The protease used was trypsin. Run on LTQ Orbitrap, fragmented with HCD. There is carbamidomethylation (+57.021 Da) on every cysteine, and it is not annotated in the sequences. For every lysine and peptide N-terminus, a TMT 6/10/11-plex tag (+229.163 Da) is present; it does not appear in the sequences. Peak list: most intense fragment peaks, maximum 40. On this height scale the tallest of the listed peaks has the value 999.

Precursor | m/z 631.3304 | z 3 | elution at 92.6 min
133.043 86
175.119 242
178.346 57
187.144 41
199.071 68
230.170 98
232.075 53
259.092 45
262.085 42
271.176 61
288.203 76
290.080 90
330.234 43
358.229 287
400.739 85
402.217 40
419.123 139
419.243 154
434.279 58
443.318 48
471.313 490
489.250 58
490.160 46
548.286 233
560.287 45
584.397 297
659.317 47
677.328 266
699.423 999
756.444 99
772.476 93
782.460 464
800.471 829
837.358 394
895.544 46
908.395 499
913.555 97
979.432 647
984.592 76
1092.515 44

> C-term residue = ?
Arginine (R).

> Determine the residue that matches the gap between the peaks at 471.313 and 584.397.
With a residue mass of 113.084, leucine or isoleucine (L/I) matches the gap of 113.084.

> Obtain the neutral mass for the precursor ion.
Mass (neutral) 1890.969 Da, computed as (m/z − 1.00728) × 3.

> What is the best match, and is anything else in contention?
#1 QLLDTIAACEEMLR, very strong, 99%

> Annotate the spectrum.
133.043 [C(cam) immonium]; 175.119 [y(1)]; 230.170 [intact tag]; 232.075 [int AC]; 259.092 [int EE]; 262.085 [int CE-CO]; 271.176 [y(2)-NH3]; 288.203 [y(2)]; 290.080 [int CE]; 330.234 [a(1)]; 358.229 [b(1)]; 402.217 [y(3)-NH3]; 419.123 [int CEE]; 419.243 [y(3)]; 443.318 [a(2)]; 471.313 [b(2)]; 490.160 [int ACEE]; 548.286 [y(4)]; 584.397 [b(3)]; 659.317 [y(5)-H2O]; 677.328 [y(5)]; 699.423 [b(4)]; 772.476 [a(5)]; 782.460 [b(5)-H2O]; 800.471 [b(5)]; 837.358 [y(6)]; 895.544 [b(6)-H2O]; 908.395 [y(7)]; 913.555 [b(6)]; 979.432 [y(8)]; 984.592 [b(7)]; 1092.515 [y(9)]

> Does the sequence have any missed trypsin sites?
No, none.

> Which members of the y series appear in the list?
y1, y2, y3, y4, y5, y6, y7, y8 and y9.